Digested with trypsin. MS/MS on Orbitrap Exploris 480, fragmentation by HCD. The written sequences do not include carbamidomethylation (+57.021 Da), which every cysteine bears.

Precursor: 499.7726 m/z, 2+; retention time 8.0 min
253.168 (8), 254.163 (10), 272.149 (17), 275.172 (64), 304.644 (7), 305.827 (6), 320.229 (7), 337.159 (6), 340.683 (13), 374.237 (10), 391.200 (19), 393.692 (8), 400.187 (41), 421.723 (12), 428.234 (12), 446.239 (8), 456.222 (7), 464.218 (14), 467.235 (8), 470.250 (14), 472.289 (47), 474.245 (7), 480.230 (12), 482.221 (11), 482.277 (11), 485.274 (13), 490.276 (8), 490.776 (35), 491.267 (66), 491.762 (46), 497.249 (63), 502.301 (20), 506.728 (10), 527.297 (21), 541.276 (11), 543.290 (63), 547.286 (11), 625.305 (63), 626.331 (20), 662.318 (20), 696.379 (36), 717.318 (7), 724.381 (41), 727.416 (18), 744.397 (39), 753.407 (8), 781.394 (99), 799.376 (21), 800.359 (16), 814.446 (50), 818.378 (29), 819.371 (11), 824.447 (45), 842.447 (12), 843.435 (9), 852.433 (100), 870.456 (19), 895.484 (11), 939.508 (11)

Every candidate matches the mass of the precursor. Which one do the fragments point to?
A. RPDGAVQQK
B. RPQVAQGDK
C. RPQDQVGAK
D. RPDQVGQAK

C; RPQDQVGAK. Matched b and y ion counts: 8 for A, 4 for B, 12 for C and 8 for D.

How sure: 99%
Assigned peaks: 852.433 = b8+ | 781.394 = b7+ | 491.267 = prec-NH3++ | 275.172 = y3+ | 497.249 = b4+ | 625.305 = b5+ | 724.381 = b6+ | 696.379 = a6+ | 490.776 = prec-H2O++ | 502.301 = y5+ | 391.200 = b7++ | 485.274 = y5-NH3+ | 842.447 = y8+ | 421.723 = y8++ | 254.163 = b2+ | 374.237 = y4+ | 753.407 = a7+ | 304.644 = b5-NH3++